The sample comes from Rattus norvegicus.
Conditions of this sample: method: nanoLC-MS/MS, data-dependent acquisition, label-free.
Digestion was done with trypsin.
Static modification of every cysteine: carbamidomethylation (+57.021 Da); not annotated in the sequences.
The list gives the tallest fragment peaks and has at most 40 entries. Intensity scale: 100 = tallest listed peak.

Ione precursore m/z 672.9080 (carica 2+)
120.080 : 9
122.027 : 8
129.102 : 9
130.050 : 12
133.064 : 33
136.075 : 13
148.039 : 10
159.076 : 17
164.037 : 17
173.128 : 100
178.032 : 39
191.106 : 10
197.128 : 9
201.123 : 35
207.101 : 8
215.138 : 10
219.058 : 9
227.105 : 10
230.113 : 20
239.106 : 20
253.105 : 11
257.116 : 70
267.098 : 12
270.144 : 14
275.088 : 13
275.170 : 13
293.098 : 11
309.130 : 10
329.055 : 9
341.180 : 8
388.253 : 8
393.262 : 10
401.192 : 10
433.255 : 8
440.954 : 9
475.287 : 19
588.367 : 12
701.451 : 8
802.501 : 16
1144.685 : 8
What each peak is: 275.170 y3 | 388.253 y4 | 475.287 y5 | 588.367 y6 | 701.451 y7 | 802.501 y8 | 1144.685 y12 | 201.123 b2 | 129.102 y1-H2O | 270.144 b3-H2O | 341.180 b4-H2O | 173.128 a2 | 230.113 internal-SAA
Proposed sequence: SISAALTILSLGAK
Match confidence: 0.99
Chemical formula: C60H109N15O19 | Calculated monoisotopic mass: 1343.8024 Da | Error: -0.7 ppm | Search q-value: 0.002 | Protein: Serine protease inhibitor A3L (Serpina3l, P05544) | Position in protein: 75-88 | Observed mass: 1343.801 Da